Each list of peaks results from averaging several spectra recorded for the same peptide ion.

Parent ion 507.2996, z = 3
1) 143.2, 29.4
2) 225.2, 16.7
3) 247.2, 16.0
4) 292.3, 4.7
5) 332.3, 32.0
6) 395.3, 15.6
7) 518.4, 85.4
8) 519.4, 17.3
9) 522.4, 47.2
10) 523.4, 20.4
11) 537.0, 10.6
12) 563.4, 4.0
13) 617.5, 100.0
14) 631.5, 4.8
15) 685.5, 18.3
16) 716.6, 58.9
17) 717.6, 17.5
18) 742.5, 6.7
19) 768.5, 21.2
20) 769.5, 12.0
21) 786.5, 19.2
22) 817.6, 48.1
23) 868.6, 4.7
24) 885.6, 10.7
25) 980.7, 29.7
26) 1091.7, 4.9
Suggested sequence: QLGLQYTVVSVGKK, probability 0.90
PTMs: none
Formula: C69H118N18O20
Theoretical neutral mass: 1518.8770 Da
Explained intensity: 80%
Protein match: ATP synthase subunit gamma, chloroplastic (P0C1M0)
Location: 144-157
Order not fixed by the main ion series: Q1-Q5, S10-V11, G12-K14
Fragment ions:
ion	m/z
y6	617.5
y5	518.4
y7	716.6
y8	817.6
b5-H2O	522.4
y3	332.3
y9	980.7
b7-H2O	786.5
b6-H2O	685.5
y7 13C	717.6
y5 13C	519.4
b2-NH3	225.2
b4-NH3	395.3
b8-H2O	885.6
y10-NH3	1091.7

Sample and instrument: Sample species: Zea mays. Fragmentation was carried out by HCD. MS2 resolution: low (0.5 m/z tolerance).